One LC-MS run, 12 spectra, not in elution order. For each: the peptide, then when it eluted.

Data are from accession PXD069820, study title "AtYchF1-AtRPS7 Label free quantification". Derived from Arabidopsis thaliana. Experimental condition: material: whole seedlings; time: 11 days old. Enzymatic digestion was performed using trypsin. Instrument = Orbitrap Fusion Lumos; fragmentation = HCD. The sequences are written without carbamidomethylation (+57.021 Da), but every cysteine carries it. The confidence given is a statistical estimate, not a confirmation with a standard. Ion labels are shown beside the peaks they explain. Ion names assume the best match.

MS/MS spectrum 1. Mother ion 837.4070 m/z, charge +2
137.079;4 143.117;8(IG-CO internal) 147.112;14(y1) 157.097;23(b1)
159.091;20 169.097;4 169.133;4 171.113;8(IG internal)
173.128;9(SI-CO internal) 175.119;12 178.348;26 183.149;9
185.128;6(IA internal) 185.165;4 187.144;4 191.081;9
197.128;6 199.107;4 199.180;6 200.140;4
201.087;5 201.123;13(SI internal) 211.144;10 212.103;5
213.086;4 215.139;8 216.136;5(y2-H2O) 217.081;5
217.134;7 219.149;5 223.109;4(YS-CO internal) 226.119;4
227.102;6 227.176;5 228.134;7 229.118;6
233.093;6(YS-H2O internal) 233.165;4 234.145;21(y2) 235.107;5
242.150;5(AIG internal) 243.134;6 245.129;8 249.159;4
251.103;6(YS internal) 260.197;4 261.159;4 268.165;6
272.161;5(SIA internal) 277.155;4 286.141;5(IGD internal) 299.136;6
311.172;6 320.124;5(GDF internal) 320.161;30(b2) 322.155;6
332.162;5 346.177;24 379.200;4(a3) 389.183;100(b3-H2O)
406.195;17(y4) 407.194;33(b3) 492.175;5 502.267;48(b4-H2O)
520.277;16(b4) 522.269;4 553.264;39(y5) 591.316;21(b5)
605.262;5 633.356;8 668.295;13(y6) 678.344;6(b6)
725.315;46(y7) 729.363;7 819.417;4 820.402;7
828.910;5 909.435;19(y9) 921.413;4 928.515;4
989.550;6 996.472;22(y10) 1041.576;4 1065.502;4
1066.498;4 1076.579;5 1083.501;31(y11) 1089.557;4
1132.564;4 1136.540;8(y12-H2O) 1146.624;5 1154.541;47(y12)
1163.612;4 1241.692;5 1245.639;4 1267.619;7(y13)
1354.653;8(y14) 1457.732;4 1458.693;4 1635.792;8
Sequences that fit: {"[+43.0058]-LYSIASSAIGDFGDSK": 0.90}
RT (min): 63.1

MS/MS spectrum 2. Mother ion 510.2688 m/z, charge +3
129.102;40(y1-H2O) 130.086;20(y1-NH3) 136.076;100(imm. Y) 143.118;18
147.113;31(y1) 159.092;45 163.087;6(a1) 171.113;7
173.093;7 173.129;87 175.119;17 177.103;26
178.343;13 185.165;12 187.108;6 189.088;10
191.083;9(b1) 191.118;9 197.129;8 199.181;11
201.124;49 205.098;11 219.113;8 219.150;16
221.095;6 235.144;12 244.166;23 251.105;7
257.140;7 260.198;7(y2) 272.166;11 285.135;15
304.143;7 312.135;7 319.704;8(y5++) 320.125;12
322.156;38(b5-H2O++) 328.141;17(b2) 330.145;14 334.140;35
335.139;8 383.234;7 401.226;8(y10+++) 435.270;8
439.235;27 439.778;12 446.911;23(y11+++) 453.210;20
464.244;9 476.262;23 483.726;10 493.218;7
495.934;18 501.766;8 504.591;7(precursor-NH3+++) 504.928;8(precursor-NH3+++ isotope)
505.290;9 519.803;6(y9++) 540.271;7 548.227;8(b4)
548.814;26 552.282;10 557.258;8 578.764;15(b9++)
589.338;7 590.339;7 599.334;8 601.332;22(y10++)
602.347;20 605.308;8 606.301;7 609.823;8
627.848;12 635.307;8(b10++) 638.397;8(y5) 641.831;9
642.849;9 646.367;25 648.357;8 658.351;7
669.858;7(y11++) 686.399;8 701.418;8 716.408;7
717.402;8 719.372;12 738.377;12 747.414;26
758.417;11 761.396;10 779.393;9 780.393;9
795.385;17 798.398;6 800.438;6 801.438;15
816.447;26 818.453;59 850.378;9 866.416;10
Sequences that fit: {"[+43.0058]-FHYGLTEHQLLK": 0.90}
RT (min): 37.7

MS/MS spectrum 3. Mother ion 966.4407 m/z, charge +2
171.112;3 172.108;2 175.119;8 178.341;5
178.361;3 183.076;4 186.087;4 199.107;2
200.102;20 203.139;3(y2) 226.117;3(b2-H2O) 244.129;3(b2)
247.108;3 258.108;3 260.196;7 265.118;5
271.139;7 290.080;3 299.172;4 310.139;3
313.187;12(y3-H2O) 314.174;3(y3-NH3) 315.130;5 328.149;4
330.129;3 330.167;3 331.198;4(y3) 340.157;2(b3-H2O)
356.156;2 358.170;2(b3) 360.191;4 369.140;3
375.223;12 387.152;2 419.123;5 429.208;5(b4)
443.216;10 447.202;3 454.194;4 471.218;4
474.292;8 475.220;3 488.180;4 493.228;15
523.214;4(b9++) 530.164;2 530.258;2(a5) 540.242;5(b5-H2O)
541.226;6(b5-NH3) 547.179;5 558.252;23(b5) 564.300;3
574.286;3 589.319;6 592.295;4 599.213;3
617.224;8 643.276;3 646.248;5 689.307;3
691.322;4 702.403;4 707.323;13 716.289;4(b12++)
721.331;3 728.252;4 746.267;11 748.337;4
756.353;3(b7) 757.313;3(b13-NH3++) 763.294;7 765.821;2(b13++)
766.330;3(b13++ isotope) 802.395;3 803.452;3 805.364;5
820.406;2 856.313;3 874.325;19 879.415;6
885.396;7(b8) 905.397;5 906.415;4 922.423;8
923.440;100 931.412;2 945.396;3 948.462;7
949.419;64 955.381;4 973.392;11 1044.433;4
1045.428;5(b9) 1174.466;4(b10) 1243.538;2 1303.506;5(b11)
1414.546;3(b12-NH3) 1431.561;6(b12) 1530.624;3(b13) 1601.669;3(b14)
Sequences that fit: {"DKNAEPTECEEQVAQAL": 0.99}
RT (min): 36.2

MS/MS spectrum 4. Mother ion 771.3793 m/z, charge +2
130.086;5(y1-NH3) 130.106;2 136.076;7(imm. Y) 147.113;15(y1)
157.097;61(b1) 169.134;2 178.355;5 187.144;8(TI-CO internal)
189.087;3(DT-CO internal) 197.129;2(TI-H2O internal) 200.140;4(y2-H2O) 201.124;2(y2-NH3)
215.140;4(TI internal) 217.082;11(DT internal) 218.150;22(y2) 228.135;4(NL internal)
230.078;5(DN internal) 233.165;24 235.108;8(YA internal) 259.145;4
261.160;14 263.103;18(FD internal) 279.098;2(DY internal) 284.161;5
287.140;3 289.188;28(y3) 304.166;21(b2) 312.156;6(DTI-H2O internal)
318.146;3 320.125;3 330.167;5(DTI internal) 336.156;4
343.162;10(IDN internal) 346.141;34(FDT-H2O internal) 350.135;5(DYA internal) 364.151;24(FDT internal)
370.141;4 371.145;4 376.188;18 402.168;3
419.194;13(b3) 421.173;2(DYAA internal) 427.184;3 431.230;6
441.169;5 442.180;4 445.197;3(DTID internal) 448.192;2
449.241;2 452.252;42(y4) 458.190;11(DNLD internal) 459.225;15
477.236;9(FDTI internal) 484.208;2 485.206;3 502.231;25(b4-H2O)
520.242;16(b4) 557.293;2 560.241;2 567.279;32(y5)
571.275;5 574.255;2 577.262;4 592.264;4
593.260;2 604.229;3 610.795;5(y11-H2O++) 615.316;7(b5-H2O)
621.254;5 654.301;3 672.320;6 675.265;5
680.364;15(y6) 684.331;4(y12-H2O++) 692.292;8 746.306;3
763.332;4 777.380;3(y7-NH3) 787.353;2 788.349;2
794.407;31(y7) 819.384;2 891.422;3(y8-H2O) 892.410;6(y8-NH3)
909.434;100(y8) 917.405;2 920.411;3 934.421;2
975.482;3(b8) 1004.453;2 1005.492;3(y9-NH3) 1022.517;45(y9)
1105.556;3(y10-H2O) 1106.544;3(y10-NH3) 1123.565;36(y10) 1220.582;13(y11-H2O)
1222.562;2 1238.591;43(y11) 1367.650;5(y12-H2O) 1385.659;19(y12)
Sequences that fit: {"[+43.0058]-LFDTIDNLDYAAK": 0.85}
RT (min): 62.9

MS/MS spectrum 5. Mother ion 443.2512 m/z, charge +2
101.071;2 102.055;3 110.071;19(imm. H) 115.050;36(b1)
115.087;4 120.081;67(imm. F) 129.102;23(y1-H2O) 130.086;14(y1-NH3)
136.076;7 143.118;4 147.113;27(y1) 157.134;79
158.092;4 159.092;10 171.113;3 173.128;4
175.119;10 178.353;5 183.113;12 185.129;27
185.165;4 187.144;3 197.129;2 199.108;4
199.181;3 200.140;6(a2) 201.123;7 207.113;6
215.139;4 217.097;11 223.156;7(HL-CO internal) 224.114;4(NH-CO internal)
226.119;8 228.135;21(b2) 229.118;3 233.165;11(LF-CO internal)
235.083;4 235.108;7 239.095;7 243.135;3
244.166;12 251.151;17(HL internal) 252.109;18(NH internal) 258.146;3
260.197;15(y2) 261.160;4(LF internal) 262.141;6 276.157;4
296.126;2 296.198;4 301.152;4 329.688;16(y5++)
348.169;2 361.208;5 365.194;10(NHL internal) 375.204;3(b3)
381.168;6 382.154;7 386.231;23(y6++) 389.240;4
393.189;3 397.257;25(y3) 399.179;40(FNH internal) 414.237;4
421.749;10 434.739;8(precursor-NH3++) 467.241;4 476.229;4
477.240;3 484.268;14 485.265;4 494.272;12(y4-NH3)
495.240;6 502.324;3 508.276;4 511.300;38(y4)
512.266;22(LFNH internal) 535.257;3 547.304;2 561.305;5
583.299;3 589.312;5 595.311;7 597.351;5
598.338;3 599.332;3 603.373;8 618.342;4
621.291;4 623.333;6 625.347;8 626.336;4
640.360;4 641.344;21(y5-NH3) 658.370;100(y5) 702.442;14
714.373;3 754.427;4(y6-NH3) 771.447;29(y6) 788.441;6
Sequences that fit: {"[+43.0058]-ALFNHLK": 0.85}
RT (min): 35.6

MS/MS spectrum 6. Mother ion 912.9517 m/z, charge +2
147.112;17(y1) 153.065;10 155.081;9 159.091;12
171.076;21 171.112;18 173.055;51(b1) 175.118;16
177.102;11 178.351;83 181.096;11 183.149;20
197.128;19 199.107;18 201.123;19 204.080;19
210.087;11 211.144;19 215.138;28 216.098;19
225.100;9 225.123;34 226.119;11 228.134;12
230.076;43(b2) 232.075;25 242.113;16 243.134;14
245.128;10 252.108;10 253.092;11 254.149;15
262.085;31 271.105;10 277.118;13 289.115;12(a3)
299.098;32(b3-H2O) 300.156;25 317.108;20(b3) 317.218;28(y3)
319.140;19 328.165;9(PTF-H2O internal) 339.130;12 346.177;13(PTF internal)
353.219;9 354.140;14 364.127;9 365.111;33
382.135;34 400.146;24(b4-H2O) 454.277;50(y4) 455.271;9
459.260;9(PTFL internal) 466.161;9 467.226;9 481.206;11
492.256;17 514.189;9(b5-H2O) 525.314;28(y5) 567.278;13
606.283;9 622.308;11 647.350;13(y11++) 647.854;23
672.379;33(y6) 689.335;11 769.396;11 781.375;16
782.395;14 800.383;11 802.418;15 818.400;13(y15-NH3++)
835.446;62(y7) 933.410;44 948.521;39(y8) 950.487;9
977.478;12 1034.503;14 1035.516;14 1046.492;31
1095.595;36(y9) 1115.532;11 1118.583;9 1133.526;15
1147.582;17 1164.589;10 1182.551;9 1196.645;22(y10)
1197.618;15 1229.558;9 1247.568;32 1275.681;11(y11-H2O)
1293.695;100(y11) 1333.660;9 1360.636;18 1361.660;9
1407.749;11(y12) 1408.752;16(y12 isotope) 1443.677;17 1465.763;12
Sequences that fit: {"[+43.0058]-EGSTNPTFLYFAHGLK": 0.90}
RT (min): 56.2

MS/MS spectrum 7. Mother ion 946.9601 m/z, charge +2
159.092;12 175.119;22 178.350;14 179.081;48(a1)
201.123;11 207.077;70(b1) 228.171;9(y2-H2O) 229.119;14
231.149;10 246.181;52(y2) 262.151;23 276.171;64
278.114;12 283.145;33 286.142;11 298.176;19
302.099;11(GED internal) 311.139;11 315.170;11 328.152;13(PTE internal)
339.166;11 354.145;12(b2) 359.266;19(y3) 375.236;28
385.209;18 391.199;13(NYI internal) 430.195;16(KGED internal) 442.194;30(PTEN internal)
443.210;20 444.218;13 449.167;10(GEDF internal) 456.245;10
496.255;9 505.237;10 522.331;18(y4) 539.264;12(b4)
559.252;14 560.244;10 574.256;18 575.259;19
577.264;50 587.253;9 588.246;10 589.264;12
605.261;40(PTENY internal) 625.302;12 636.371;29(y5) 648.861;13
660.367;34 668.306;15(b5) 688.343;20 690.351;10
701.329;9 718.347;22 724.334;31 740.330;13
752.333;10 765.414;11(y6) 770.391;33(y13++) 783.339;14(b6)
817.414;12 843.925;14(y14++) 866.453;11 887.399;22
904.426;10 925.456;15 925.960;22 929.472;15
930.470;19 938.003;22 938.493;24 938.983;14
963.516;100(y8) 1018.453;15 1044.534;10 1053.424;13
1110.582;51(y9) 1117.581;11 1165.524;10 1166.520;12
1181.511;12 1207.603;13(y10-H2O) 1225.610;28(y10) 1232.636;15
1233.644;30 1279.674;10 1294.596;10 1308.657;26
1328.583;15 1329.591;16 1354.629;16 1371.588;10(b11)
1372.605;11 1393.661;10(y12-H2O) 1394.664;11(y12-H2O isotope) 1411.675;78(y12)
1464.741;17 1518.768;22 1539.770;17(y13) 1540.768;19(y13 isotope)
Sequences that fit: {"[+43.0058]-YFKGEDFPTENYIVK": 0.90}
RT (min): 53.5

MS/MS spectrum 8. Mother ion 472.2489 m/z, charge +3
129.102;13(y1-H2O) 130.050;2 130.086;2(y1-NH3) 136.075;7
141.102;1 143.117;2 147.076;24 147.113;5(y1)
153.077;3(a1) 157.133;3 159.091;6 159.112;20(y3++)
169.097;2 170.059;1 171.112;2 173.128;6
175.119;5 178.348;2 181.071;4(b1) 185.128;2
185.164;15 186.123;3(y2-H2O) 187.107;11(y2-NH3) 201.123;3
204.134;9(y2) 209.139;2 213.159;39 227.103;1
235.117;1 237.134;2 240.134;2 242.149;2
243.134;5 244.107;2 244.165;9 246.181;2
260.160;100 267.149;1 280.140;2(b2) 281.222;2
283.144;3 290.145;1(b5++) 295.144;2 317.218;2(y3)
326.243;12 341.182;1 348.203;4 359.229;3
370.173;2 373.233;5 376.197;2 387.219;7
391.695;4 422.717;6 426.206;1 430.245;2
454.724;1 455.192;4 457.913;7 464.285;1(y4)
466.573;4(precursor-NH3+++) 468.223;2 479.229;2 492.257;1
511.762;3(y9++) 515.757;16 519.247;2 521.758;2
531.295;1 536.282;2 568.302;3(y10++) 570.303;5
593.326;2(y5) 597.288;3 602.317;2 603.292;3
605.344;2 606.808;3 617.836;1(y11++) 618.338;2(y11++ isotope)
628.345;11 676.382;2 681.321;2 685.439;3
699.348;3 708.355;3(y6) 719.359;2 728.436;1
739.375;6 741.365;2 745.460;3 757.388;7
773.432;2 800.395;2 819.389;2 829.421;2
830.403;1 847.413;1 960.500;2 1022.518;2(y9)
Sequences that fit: {"[+43.0058]-HVIGEKDEFIGK": 0.90}
RT (min): 24.4

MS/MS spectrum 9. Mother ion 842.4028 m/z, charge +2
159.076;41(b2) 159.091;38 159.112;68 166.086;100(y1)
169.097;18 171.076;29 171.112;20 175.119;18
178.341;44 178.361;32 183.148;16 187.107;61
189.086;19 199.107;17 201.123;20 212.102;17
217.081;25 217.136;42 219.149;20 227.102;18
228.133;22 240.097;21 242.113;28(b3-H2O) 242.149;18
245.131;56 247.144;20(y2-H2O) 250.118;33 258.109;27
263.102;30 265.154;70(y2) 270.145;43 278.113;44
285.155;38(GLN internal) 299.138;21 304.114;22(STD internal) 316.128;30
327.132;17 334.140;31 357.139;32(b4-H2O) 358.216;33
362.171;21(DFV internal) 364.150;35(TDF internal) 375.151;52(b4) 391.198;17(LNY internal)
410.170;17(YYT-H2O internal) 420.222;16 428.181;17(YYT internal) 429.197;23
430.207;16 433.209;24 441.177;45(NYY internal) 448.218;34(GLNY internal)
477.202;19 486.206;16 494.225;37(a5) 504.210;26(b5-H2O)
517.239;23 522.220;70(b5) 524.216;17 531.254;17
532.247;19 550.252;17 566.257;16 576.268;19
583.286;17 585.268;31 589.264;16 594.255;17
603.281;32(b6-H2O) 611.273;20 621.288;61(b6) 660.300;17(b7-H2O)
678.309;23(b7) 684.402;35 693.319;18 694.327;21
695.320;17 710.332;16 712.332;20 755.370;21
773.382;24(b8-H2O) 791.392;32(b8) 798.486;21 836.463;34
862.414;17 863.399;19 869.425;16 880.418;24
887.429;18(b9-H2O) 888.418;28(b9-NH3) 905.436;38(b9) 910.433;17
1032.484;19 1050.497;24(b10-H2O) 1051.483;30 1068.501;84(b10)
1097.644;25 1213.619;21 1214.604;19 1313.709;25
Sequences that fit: {"ASTDFVGLNYYTSVF": 0.99}
RT (min): 62.4

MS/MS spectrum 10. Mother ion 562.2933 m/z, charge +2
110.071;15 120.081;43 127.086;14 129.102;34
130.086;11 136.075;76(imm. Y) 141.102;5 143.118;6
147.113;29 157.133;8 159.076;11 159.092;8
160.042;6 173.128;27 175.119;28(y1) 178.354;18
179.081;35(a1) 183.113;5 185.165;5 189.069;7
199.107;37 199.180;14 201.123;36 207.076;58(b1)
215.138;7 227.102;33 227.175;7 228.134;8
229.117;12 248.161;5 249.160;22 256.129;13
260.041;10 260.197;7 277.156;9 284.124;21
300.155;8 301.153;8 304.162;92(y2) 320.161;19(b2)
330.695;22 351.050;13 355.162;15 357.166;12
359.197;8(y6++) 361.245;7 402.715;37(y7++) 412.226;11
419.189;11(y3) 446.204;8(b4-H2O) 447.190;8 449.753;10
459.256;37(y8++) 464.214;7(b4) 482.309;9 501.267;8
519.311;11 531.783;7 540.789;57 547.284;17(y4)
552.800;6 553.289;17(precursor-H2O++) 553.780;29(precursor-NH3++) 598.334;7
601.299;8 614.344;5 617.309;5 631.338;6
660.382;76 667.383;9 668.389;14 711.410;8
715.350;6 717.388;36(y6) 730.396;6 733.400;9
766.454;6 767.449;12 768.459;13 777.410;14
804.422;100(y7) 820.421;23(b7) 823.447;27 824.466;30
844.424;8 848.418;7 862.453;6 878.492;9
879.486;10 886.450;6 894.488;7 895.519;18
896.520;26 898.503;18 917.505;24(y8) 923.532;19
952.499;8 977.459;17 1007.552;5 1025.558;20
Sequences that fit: {"[+43.0058]-YLSGLKDER": 0.90}
RT (min): 32.3

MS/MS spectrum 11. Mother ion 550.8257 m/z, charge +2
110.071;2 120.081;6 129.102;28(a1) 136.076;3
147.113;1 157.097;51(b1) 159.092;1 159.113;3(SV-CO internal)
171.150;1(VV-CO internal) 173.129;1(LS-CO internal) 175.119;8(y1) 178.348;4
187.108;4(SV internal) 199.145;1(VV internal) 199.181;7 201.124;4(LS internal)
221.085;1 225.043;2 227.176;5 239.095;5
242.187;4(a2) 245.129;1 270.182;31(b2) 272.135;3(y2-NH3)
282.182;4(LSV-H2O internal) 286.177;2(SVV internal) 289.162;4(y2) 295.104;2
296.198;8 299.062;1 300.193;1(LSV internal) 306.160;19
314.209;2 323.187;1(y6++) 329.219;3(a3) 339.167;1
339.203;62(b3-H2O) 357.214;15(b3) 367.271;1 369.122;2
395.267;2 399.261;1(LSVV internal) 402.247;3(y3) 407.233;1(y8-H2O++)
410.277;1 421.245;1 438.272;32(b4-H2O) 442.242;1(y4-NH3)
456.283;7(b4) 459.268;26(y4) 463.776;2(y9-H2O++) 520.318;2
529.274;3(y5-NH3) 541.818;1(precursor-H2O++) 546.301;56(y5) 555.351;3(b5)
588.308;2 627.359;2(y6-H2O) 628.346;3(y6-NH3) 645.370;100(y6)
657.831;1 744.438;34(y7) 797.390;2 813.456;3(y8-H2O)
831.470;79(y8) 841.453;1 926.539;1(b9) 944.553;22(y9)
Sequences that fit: {"[+43.0058]-LLSVVSGLNR": 0.90}
RT (min): 62.6

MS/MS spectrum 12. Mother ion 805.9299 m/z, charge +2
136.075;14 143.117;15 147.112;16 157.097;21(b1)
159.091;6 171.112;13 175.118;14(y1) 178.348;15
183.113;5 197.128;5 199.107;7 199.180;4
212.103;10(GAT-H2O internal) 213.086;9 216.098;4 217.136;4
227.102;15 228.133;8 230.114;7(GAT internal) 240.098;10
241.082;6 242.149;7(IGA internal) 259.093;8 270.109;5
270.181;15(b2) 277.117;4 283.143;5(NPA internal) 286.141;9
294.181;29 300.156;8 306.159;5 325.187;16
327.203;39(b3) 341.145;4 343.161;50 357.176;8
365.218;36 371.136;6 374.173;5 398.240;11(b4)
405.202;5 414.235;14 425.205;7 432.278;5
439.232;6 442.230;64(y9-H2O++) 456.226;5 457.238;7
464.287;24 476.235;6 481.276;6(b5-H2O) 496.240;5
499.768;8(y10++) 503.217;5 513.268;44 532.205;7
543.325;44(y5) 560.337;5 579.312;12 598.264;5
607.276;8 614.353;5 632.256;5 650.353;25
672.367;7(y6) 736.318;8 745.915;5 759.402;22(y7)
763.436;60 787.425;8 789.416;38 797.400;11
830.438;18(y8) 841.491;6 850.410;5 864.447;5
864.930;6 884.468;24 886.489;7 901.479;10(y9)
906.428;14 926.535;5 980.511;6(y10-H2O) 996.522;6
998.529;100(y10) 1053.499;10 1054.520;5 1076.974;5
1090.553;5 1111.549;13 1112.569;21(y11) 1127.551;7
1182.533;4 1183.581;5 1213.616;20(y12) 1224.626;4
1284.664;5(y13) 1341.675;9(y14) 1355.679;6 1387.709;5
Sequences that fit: {"[+43.0058]-IIGATNPAASEPGTIR": 0.90}
RT (min): 49.9